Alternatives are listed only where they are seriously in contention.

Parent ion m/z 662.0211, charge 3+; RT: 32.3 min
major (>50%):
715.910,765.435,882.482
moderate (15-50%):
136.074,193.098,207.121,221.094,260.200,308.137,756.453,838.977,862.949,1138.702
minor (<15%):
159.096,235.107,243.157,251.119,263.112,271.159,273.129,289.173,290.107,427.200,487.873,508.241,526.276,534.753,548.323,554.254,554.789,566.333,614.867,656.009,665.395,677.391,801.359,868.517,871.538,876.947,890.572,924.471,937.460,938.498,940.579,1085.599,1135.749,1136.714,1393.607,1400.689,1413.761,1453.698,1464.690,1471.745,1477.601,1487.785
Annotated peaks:
mz,ion
260.20,y2
614.87,y10^2+
665.40,y11^2+
715.91,y12^2+
765.44,y13^2+
838.98,y14^2+
882.48,y15^2+
221.09,b2
554.25,b5
862.95,b15^2+
1413.76,y12-NH3
193.10,a2
656.01,precursor-H2O^3+
136.07,imm(Y)
Suggested sequence: GYSFVTTAEREIVRDIK
Certainty: 90%
Modifications: none; Chemical formula: C88H142N24O28; Error: -0.5 ppm; Order not shown by the fragments: G1-Y2, A8-D15, I16-K17

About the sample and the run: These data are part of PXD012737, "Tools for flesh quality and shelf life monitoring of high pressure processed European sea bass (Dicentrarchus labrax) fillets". Sample origin: Dicentrarchus labrax. Myofibrillar (Tris/DTT/SDS) or sarcoplasmic (Tris) muscle extracts, acrylamide alkylation, short-GeLC in-gel trypsin digestion, C18 cleanup; nanoLC ChromXP C18 45 min gradient, TripleTOF 5600, IDA library of pooled mixture then SWATH per pool. Recorded for this sample: run type: pooled QC. Proteins were digested with trypsin. The mass spectrometer was TripleTOF 5600.